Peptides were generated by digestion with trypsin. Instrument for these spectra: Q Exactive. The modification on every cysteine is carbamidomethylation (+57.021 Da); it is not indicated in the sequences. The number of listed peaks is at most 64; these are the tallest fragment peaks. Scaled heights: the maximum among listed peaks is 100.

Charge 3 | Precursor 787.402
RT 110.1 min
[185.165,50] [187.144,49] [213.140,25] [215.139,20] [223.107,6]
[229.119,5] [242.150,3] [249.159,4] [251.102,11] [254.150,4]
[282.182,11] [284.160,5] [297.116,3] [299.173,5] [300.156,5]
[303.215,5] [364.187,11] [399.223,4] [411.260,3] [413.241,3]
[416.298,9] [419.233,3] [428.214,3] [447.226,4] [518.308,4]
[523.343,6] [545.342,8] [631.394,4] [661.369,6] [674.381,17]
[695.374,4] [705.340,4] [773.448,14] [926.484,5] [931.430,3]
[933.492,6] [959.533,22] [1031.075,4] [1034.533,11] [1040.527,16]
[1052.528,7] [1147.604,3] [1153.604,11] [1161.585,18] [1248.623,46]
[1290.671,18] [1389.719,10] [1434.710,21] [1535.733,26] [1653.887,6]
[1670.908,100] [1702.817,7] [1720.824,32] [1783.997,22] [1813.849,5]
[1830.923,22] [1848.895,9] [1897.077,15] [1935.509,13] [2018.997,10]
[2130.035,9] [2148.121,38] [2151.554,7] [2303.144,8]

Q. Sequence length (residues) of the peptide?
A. The peptide has 20 residues.

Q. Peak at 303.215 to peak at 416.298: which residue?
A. Delta = 113.083; match: leucine or isoleucine (L/I) (residue mass 113.084).

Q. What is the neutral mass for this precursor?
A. M = (m/z − 1.00728) × 3 = 2359.184 Da.

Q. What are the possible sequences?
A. LVEGLQGQTWSSDWVEELRK
Confidence in the match: secure, 99%

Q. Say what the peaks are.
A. 185.165 = a2, 1248.623 = y10, 1720.824 = y14, 1535.733 = y12, 959.533 = y7, 1434.710 = y11, 1161.585 = y9, 674.381 = y5, 773.448 = y6, 2018.997 = y17, 1848.895 = y15, 2130.035 = y18-H2O, 416.298 = y3, 545.342 = y4, 1702.817 = y14-H2O, 300.156 = internal EGL, 299.173 = internal GLQ, 926.484 = b9, 303.215 = y2, 399.223 = b4, 428.214 = internal EGLQ
Likely also present: TLSYLLPAIVHINHQPFLER [z=3] - 215.139 = b2, 661.369 = y5, 1040.527 = y8, 1153.604 = y9, 1290.671 = y10, 1670.908 = y14, 1783.997 = y15, 1897.077 = y16